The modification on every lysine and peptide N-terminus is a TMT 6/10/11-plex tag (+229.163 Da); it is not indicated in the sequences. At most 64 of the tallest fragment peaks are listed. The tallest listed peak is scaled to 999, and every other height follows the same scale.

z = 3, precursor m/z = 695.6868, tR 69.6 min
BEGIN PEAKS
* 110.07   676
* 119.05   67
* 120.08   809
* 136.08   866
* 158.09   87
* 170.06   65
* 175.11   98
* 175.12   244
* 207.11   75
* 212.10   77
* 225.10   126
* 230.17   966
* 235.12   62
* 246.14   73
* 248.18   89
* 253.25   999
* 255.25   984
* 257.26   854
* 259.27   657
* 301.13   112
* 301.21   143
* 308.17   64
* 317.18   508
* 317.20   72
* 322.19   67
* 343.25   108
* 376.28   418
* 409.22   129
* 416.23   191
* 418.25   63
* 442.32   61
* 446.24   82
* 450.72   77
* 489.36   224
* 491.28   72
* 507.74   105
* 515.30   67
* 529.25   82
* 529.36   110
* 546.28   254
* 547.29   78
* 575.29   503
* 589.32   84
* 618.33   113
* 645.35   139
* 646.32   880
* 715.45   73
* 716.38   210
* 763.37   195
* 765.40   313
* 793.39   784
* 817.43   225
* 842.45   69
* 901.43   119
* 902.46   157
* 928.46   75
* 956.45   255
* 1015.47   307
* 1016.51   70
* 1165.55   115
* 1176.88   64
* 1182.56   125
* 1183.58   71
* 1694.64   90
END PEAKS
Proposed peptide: SEEAFYLNWAVHSFR
P(correct): 0.99
Lower-ranked matches: none in contention
Explained intensity: 52%
Cleavages seen: 14 of 14
Protein: 5-methyltetrahydropteroyltriglutamate--homocysteine S-methyltransferase (KIW84_053235, A0A9D4WS68)
Protein's organism: Pisum sativum
Order not shown by the fragments: none
Identified fragments:
mz,ion
230.17,intact tag
646.32,b4
136.08,imm. Y
120.08,imm. F
793.39,b5
110.07,imm. H
575.29,b3
765.40,a5
956.45,b6
546.28,y4
175.12,y1
716.38,y6
902.46,y7
645.35,y5
409.22,y3
225.10,int HS
618.33,a4
301.13,int NW
158.09,y1-NH3
446.24,b2
529.25,y4-NH3
547.29,a3
928.46,a6
317.20,b1
1183.58,b8
1016.51,y8
322.19,y2
308.17,int AVH
418.25,a2

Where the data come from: The sample originates from Lathyrus oleraceus subsp. oleraceus. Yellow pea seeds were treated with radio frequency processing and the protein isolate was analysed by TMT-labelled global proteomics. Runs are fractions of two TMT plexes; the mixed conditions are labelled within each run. Recorded for this sample: material: seed protein isolate. Cleaved with trypsin. The data come from Q Exactive.